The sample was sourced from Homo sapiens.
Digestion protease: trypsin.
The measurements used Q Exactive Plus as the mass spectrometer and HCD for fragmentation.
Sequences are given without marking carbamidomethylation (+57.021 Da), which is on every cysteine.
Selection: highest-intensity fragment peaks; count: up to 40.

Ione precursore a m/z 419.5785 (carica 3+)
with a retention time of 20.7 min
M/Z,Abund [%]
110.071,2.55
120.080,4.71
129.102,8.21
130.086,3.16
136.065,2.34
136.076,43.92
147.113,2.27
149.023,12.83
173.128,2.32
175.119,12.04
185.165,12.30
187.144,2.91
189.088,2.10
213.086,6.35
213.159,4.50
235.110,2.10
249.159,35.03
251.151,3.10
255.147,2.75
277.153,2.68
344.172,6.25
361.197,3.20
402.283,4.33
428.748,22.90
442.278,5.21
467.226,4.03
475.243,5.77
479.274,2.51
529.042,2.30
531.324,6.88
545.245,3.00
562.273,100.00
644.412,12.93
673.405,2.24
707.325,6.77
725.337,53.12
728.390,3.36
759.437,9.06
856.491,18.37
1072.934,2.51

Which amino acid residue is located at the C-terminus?
That is lysine (K).

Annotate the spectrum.
m/z 129.10: y1-H2O
m/z 130.09: y1-NH3
m/z 147.11: y1
m/z 185.17: a2
m/z 213.16: b2
m/z 402.28: y3
m/z 428.75: y7 2+
m/z 479.27: y8 2+
m/z 531.32: y4
m/z 644.41: y5
m/z 759.44: y6
m/z 856.49: y7

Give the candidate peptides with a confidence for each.
VLSTPDLEVRK, 99%

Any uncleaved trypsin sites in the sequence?
Total missed: 1 (after R10).

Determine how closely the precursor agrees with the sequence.
A theoretical m/z of 419.5785 puts the error at +0.1 ppm.

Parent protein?
Coatomer subunit beta (COPB1, P53618), residues 328 to 338.

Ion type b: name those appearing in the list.
b2.